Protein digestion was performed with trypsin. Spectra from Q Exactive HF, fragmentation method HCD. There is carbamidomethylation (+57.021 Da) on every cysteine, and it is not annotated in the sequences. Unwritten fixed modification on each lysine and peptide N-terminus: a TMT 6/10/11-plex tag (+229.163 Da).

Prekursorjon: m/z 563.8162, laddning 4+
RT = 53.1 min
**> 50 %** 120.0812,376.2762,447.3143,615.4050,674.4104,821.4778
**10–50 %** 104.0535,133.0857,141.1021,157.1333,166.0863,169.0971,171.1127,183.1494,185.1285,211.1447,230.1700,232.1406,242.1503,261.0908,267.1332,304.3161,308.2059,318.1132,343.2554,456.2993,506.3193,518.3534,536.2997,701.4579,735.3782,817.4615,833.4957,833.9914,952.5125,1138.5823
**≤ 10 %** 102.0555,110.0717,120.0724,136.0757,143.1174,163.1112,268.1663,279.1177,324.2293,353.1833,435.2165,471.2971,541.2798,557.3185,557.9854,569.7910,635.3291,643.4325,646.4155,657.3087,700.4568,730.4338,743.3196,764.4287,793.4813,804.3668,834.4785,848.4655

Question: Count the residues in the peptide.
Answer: 17 residues in total.

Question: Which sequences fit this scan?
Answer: LYPAFMEGIALSDPAAK
Estimated probability: 99%

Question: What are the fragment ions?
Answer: 376.2762 y1, 447.3143 y2, 518.3534 y3, 615.4050 y4, 308.2059 y4++, 730.4338 y5, 817.4615 y6, 343.2554 b1, 506.3193 b2, 674.4104 b4, 821.4778 b5, 952.5125 b6, 1138.5823 b8, 646.4155 a4, 793.4813 a5, 141.1021 internal-PA-CO, 143.1174 internal-GI-CO, 157.1333 internal-IA-CO, 169.0971 internal-PA, 171.1127 internal-GI, 185.1285 internal-IA, 242.1503 internal-GIA, 261.0908 internal-ME, 279.1177 internal-FM, 318.1132 internal-MEG, 102.0555 immonium E, 104.0535 immonium M, 120.0812 immonium F, 136.0757 immonium Y, 230.1700 intact tag

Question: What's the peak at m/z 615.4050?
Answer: The ion at m/z 615.4050 is y4, corresponding to the last 4 residues (PAAK), charge 1+.

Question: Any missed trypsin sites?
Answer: None present.

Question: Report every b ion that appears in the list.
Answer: b1, b2, b4, b5, b6 and b8.

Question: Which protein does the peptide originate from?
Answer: Active breakpoint cluster region-related protein (Abr, A0A0G2JTR4), residues 737 to 753.